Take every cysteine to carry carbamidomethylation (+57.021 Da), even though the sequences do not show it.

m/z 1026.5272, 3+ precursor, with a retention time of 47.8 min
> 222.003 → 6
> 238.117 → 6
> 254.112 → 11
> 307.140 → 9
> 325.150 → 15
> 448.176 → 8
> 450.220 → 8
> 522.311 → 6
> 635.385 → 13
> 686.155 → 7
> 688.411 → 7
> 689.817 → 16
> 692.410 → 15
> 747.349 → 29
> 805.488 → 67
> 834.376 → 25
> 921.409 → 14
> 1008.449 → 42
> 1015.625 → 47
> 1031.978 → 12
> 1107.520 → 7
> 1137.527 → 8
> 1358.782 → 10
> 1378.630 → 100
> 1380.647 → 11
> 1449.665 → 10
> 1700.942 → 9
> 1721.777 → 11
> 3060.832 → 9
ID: HLASLLGLPLPASSPSSAPSSVSSSPAESSEK
Reliability: probable
Runners-up: none found
PTMs: none
Calculated mass: 3076.5564 Da
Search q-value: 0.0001
Protein's organism: Toxoplasma gondii
Precursor neutral mass: 3076.560 Da
Ions assigned: 450.220 (y4); 522.311 (b5); 635.385 (b6); 689.817 (y14++); 692.410 (b7); 747.349 (y7); 805.488 (b8); 834.376 (y8); 921.409 (y9); 1008.449 (y10); 1015.625 (b10); 1031.978 (y22++); 1107.520 (y11); 1378.630 (y14); 1449.665 (y15)

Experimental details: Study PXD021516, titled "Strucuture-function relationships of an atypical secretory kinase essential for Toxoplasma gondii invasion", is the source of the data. The material is from Toxoplasma gondii GT1. Digested with trypsin. What were the spectra measured on? Q Exactive Plus.